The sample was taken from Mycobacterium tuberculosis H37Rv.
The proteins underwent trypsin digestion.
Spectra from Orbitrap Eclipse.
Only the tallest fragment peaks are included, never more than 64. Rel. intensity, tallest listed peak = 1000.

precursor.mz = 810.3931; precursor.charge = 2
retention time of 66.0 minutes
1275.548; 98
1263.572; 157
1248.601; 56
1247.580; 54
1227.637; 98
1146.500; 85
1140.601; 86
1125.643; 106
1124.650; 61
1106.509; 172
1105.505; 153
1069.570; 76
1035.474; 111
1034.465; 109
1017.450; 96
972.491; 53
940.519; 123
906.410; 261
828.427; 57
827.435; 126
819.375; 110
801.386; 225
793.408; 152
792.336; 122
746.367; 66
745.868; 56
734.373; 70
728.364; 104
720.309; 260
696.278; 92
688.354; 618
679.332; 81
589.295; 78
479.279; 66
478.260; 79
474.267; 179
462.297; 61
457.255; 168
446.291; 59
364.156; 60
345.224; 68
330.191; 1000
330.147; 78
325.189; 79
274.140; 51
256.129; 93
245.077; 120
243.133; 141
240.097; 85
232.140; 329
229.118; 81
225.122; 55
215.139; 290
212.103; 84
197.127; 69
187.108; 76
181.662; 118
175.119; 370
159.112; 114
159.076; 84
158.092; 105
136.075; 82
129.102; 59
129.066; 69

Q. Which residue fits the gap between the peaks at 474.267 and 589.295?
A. The step is 115.028; aspartate (D) has residue mass 115.027 and matches it.

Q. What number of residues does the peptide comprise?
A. 14 residues long.

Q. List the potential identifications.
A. EDMSAELVRDEVAR (fairly confident, 90%)

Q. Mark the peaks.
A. y1-NH3 at 158.092, y1 at 175.119, b2 at 245.077, y3 at 345.224, y4 at 474.267, y8++ at 479.279, y5 at 589.295, y12++ at 688.354, y6-NH3 at 728.364, y13++ at 745.868, y13++ isotope at 746.367, precursor-H2O++ at 801.386, y7-NH3 at 827.435, y8-NH3 at 940.519, y9-NH3 at 1069.570, y10-NH3 at 1140.601, b10 at 1146.500, y11-NH3 at 1227.637, b11 at 1275.548

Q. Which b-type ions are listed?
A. b2, b10 and b11.

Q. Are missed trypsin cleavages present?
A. Cleavage was missed after R9, for a total of 1.